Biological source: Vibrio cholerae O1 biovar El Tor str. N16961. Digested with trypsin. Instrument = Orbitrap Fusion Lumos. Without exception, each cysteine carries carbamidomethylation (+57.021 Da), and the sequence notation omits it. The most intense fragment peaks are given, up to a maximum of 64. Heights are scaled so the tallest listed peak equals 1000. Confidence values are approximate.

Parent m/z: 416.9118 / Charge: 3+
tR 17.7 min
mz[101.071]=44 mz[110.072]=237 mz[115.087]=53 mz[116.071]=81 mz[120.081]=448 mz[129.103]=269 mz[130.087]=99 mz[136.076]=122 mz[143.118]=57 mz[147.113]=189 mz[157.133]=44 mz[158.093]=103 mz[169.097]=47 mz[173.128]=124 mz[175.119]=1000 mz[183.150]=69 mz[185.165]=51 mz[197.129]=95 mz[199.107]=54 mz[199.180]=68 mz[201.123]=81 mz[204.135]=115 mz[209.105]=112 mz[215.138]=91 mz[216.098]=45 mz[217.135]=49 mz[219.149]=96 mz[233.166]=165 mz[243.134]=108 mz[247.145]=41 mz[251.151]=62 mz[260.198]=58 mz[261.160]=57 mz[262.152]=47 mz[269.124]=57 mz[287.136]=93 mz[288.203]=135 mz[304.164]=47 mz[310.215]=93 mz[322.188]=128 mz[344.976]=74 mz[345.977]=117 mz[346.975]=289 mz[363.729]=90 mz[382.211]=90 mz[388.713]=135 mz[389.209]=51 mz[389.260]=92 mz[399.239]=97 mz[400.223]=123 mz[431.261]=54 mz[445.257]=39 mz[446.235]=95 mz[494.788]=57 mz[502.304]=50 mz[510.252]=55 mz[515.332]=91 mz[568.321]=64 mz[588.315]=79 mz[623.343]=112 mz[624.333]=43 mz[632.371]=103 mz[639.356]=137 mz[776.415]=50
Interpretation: LFVLHHALNGK (0.99)
Molecular formula: C59H93N17O13
Error: -0.2 ppm
Bond coverage: 9 of 10
From protein: diguanylate cyclase (VC_1367, Q9KS92)
Position in protein: 593-603
Protein's organism: Vibrio cholerae
Order not fixed by the main ion series: L8-N9
What each peak is: 110.07 = imm. H, 120.08 = imm. F, 129.10 = y1-H2O, 130.09 = y1-NH3, 147.11 = y1, 204.14 = y2, 233.17 = a2, 261.16 = b2, 322.19 = int(HAL), 388.71 = y7++, 431.26 = y4, 445.26 = y8++, 494.79 = y9++, 502.30 = y5, 568.32 = y10++, 639.36 = y6, 776.42 = y7